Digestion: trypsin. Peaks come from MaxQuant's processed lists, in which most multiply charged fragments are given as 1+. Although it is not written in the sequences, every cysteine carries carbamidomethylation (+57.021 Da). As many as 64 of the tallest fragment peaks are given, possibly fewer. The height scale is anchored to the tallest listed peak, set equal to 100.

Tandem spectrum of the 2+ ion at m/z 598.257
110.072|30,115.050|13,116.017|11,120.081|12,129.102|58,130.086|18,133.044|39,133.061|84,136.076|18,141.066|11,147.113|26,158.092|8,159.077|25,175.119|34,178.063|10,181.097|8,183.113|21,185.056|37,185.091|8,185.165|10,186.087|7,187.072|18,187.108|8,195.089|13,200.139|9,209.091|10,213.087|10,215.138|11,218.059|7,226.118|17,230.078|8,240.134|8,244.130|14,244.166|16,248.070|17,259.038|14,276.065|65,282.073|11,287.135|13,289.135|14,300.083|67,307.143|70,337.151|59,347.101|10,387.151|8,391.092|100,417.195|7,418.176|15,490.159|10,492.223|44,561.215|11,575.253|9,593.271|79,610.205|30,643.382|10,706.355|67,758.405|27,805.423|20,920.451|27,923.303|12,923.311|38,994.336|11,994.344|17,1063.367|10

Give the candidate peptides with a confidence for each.
DCDVITGQCK [99%]

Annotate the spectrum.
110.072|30 unknown,115.050|13 unknown,116.017|11 unknown,120.081|12 unknown,129.102|58 y1-18,130.086|18 y1-17,133.044|39 immonium C(cam),133.061|84 unknown,136.076|18 unknown,141.066|11 unknown,147.113|26 y1,158.092|8 unknown,159.077|25 unknown,175.119|34 unknown,178.063|10 unknown,181.097|8 unknown,183.113|21 unknown,185.056|37 unknown,185.091|8 unknown,185.165|10 unknown,186.087|7 unknown,187.072|18 unknown,187.108|8 unknown,195.089|13 unknown,200.139|9 unknown,209.091|10 unknown,213.087|10 unknown,215.138|11 unknown,218.059|7 unknown,226.118|17 unknown,230.078|8 unknown,240.134|8 unknown,244.130|14 unknown,244.166|16 unknown,248.070|17 a2,259.038|14 unknown,276.065|65 b2,282.073|11 unknown,287.135|13 internal TGQ,289.135|14 y2-18,300.083|67 unknown,307.143|70 y2,337.151|59 unknown,347.101|10 unknown,387.151|8 unknown,391.092|100 b3,417.195|7 unknown,418.176|15 y3-17,490.159|10 b4,492.223|44 y4,561.215|11 unknown,575.253|9 unknown,593.271|79 y5,610.205|30 unknown,643.382|10 unknown,706.355|67 y6,758.405|27 unknown,805.423|20 y7,920.451|27 y8,923.303|12 unknown,923.311|38 unknown,994.336|11 unknown,994.344|17 unknown,1063.367|10 unknown

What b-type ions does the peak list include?
b2, b3 and b4.